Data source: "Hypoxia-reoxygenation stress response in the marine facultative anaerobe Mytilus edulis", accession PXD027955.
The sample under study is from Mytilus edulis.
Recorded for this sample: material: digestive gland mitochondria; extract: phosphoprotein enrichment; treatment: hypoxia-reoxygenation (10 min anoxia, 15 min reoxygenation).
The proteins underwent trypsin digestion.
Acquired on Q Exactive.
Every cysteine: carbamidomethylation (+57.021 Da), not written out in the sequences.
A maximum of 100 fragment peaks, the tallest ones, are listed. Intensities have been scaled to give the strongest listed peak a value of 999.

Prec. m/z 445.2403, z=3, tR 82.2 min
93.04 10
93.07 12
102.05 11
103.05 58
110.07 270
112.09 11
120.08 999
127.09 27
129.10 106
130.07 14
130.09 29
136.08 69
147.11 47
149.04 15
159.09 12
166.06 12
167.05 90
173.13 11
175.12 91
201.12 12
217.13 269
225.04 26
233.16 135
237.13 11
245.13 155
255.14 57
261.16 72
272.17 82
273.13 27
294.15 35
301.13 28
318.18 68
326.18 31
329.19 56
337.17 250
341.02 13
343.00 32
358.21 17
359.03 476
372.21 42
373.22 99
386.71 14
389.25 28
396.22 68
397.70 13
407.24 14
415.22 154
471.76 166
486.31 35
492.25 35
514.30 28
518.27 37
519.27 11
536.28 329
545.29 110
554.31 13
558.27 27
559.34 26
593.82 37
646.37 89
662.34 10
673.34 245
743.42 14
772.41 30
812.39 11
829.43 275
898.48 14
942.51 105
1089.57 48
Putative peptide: FPFLGVHYTPR (0.99)
Precursor mass error: +0.9 ppm; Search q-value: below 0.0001; Species: Mytilus edulis; Observed mass: 1332.699 Da; Residues whose order the peaks leave open: none
Assigned peaks: 175.12 = y1, 272.17 = y2, 373.22 = y3, 536.28 = y4, 673.34 = y5, 337.17 = y5(2+), 772.41 = y6, 386.71 = y6(2+), 829.43 = y7, 415.22 = y7(2+), 942.51 = y8, 471.76 = y8(2+), 1089.57 = y9, 545.29 = y9(2+), 593.82 = y10(2+), 396.22 = y10(3+), 245.13 = b2, 255.14 = y2-NH3, 518.27 = y4-H2O, 217.13 = a2, 233.16 = internal-FL-CO, 237.13 = internal-VH, 261.16 = internal-FL, 273.13 = internal-HY-CO, 294.15 = internal-GVH, 301.13 = internal-HY, 318.18 = internal-FLG, 358.21 = internal-PFL, 407.24 = internal-LGVH, 514.30 = internal-PFLGV, 110.07 = immonium H, 112.09 = immonium R-NH3, 120.08 = immonium F, 136.08 = immonium Y